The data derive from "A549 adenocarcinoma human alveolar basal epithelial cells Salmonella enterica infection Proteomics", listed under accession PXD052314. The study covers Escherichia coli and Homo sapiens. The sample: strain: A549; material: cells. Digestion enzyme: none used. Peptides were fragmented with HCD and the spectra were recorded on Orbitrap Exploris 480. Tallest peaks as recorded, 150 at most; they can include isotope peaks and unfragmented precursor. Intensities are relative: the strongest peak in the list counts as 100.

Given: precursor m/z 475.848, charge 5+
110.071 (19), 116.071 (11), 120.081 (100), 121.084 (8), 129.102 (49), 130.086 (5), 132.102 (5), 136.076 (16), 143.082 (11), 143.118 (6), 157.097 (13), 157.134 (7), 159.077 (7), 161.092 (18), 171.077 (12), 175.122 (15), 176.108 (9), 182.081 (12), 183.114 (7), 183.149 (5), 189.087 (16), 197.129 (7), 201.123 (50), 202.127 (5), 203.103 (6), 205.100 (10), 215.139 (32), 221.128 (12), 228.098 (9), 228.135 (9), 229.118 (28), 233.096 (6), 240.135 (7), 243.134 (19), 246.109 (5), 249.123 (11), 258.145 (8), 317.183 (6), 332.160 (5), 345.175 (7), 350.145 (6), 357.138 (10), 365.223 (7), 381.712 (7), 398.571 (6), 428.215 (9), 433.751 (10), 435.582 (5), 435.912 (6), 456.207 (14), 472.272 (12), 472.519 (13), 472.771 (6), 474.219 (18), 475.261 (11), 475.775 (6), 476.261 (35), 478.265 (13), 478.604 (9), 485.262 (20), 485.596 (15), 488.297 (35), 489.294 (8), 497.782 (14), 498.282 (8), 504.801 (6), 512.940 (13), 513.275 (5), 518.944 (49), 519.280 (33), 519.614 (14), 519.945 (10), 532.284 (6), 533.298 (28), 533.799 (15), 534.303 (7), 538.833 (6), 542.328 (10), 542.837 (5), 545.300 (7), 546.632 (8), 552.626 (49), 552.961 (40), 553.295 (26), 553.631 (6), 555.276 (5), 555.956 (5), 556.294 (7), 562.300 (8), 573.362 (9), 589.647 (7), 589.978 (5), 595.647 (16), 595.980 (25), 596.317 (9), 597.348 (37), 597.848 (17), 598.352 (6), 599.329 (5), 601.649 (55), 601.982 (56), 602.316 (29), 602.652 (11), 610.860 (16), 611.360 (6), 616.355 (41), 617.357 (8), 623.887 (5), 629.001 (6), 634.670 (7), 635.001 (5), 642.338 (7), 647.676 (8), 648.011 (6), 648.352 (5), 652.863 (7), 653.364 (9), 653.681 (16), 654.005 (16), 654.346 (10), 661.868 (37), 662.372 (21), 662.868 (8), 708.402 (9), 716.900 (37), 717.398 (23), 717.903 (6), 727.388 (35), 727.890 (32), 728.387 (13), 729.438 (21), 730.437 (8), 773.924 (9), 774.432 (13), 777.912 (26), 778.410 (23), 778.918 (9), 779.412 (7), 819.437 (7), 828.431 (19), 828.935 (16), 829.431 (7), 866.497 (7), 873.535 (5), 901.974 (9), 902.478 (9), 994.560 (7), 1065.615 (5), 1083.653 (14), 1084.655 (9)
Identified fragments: y1 at 175.122 | y5 at 488.297 | y6 at 616.355 | y7 at 729.438 | y7^2 at 365.223 | y8 at 866.497 | y8^2 at 433.751 | y10 at 994.560 | y10^2 at 497.782 | y11^2 at 533.298 | y12^2 at 597.348 | y12^3 at 398.571 | y13^2 at 661.868 | y14^2 at 727.388 | y14^3 at 485.262 | y15^2 at 777.912 | y15^3 at 518.944 | y16^2 at 828.431 | y16^3 at 552.626 | y17^2 at 901.974 | y17^3 at 601.649 | y18^3 at 634.670 | y19^3 at 653.681 | b2 at 229.118 | b5 at 474.219 | y6-NH3 at 599.329 | y13-H2O^2 at 652.863 | y13-NH3^2 at 653.364 | y16-H2O^2 at 819.437 | b5-H2O at 456.207 | b6-H2O at 555.276 | a2 at 201.123 | int GV-CO at 129.102 | int GV at 157.097 | int TG at 159.077 | int ST-CO at 161.092 | int ST-H2O at 171.077 | int ST at 189.087 | int TT at 203.103 | int TM-CO at 205.100 | int FT-CO at 221.128 | int STG-H2O at 228.098 | int TM at 233.096 | int EK-H2O at 240.135 | int STG at 246.109 | int FT at 249.123 | int EK at 258.145 | int STGV at 345.175 | immonium H at 110.071 | immonium F at 120.081 | immonium F+i at 121.084 | a2+i at 202.127 | y14^3+i at 485.596 | y10^2+i at 498.282 | y15^3+i at 519.280 | y15^3+2i at 519.614 | y15^3+3i at 519.945 | y11^2+i at 533.799 | y11^2+2i at 534.303 | y16^3+i at 552.961 | y16^3+2i at 553.295 | y16^3+3i at 553.631 | y12^2+i at 597.848 | y12^2+2i at 598.352 | y17^3+i at 601.982 | y17^3+2i at 602.316 | y17^3+3i at 602.652 | y6+i at 617.357 | y18^3+i at 635.001 | y13^2+i at 662.372 | y13^2+2i at 662.868 | y14^2+i at 727.890 | y14^2+2i at 728.387 | y7+i at 730.437 | y15^2+i at 778.410 | y15^2+2i at 778.918 | y16^2+i at 828.935 | y16^2+2i at 829.431 | y17^2+i at 902.478
Suggested sequence: VESTGVFTTMEKAGAHLQGGAKR (secure)
Modified residues: none
Formula: C101H167N31O33S
Theoretical neutral mass: 2374.2063 Da
Backbone bonds with an ion: 16 of 22
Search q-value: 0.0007
Protein's organism: Homo sapiens
Observed mass: 2374.204 Da
Order taken from the database: V1-E2, S3-T4, G14-A15, G19-K22